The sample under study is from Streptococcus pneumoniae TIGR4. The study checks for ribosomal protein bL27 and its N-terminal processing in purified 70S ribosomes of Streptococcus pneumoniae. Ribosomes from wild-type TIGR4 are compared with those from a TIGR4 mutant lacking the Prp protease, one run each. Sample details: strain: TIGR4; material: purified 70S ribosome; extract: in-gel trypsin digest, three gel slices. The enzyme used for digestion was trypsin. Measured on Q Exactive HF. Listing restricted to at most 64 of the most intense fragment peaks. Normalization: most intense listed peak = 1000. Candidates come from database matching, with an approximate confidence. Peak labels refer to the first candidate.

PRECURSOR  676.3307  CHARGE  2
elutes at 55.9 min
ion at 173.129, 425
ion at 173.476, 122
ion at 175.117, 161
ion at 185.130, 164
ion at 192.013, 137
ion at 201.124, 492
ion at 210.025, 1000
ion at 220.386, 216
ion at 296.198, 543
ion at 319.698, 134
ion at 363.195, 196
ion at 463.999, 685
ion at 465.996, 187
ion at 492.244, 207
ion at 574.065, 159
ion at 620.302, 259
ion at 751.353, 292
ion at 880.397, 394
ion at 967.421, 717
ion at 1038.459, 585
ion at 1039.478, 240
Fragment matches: y1 +R 175.117, y3 +ST 363.195, y4 +E 492.244, y5 +Q 620.302, y6 +M 751.353, y7 +E 880.397, y8 +S 967.421, y9 +A 1038.459, b2 +VT 201.124, b3-H2O 296.198, a2 173.129, int LA 185.130
Peptide candidates: {"VTLASEMQESTR": "55%", "LSLASEMQESTR": "35%"}
Precursor neutral mass: 1350.647 Da